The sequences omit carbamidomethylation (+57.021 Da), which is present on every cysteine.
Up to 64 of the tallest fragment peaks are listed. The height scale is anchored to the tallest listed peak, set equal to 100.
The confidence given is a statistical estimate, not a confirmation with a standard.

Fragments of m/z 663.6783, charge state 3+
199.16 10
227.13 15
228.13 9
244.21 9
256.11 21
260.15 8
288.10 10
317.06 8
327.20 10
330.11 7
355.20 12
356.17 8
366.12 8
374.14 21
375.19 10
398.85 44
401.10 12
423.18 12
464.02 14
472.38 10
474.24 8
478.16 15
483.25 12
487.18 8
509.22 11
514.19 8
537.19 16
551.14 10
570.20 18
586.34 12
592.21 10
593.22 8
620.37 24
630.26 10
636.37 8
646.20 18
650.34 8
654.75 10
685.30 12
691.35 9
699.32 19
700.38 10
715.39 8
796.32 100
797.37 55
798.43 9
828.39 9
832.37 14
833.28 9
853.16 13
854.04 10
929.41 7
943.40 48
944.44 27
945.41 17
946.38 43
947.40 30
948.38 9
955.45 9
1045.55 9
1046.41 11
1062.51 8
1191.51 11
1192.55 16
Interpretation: VGVVQFSNDVFPEFYLK with an M+1 precursor
Est. probability: 90%
Calculated mass: 1987.0091 Da
Intensity explained: 53%
Bond coverage: 11 of 16
From protein: Collagen alpha-3(VI) chain (COL6A3, P12111)
Protein positions: 1475-1491
Species: Homo sapiens
Measured neutral mass: 1988.013 Da (M+1 peak)
Order not fixed by the main ion series: V1-V3, S7-D9, L16-K17
Ions assigned:
199.16 10 n/a
227.13 15 n/a
228.13 9 n/a
244.21 9 n/a
256.11 21 b3
260.15 8 y2
288.10 10 n/a
317.06 8 n/a
327.20 10 a4
330.11 7 n/a
355.20 12 b4
356.17 8 n/a
366.12 8 n/a
374.14 21 n/a
375.19 10 n/a
398.85 44 y6 2+
401.10 12 n/a
423.18 12 y3
464.02 14 n/a
472.38 10 y7 2+
474.24 8 n/a
478.16 15 n/a
483.25 12 b5
487.18 8 n/a
509.22 11 n/a
514.19 8 b10-H2O 2+
537.19 16 n/a
551.14 10 n/a
570.20 18 y4
586.34 12 n/a
592.21 10 n/a
593.22 8 n/a
620.37 24 n/a
630.26 10 b6
636.37 8 n/a
646.20 18 n/a
650.34 8 n/a
654.75 10 n/a
685.30 12 n/a
691.35 9 n/a
699.32 19 y5
700.38 10 y5 13C
715.39 8 n/a
796.32 100 y6
797.37 55 y6 13C
798.43 9 n/a
828.39 9 n/a
832.37 14 n/a
833.28 9 n/a
853.16 13 n/a
854.04 10 n/a
929.41 7 b9-NH3
943.40 48 y7
944.44 27 y7 13C
945.41 17 n/a
946.38 43 b9
947.40 30 b9 13C
948.38 9 n/a
955.45 9 n/a
1045.55 9 b10
1046.41 11 n/a
1062.51 8 n/a
1191.51 11 n/a
1192.55 16 b11

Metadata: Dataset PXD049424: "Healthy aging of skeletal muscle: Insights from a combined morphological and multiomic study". The sample was prepared from Homo sapiens. Recorded for this sample: material: skeletal muscle biopsy; clinical group: healthy (no neuromuscular disorder); extract: whole tissue protein lysate, tryptic digest. Enzymatic digestion was performed using trypsin. Note that the data were acquired on Orbitrap Fusion Lumos with HCD fragmentation. The fragment scans are low resolution (about ±0.5 m/z).